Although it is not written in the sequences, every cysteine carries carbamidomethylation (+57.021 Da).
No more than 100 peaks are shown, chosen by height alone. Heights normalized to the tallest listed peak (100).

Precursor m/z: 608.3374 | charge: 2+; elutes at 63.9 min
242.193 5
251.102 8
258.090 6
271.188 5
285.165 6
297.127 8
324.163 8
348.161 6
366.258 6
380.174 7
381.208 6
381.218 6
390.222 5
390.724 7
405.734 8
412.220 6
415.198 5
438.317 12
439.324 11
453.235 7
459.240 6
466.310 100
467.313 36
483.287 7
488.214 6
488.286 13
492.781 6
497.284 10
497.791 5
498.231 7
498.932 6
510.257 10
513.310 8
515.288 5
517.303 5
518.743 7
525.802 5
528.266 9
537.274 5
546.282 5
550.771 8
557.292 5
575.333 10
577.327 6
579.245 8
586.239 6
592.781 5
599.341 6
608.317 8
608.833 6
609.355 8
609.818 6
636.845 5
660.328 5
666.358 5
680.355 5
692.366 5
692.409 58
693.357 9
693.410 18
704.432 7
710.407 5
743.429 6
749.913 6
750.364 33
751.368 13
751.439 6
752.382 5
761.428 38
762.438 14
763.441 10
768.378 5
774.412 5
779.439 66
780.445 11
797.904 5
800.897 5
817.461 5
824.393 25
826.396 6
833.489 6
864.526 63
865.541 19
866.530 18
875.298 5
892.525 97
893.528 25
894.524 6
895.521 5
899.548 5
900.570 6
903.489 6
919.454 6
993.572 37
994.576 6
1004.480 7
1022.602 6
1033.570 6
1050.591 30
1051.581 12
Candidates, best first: {"RLPVPESITGF": "99%"}
Modified residues: none; Molecular formula: C56H90N14O16; Theoretical neutral mass: 1214.6659 Da; Share of listed intensity explained: 62%; Bonds covered: 6 of 10; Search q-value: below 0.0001; Taxon: Homo sapiens; Termini: one end was not made by the enzyme; Residues whose order the peaks leave open: R1-V4, P5-E6
Ions assigned:
mz,ion
242.19,a2
381.22,b7-18^2+
390.22,b7^2+
438.32,a4
466.31,b4
467.31,b4 M+1
488.29,b9-18^2+
497.28,b9^2+
510.26,internal PVPES
525.80,b10^2+
528.27,internal PESIT
599.34,precursor-18^2+
692.41,b6
693.41,b6 M+1
750.36,y7
751.37,y7 M+1
751.44,a7
761.43,b7-18
762.44,b7-18 M+1
763.44,b7-18 M+2
779.44,b7
780.45,b7 M+1
864.53,a8
892.53,b8
893.53,b8 M+1
894.52,b8 M+2
895.52,b8 M+3
993.57,b9
994.58,b9 M+1
1022.60,a10
1033.57,b10-17
1050.59,b10

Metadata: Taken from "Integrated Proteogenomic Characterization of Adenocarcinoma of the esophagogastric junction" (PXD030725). Organism(s): Homo sapiens. Sample details: material: esophagogastric junction tissue. The proteins had been digested by trypsin. Acquisition was done on autoflex.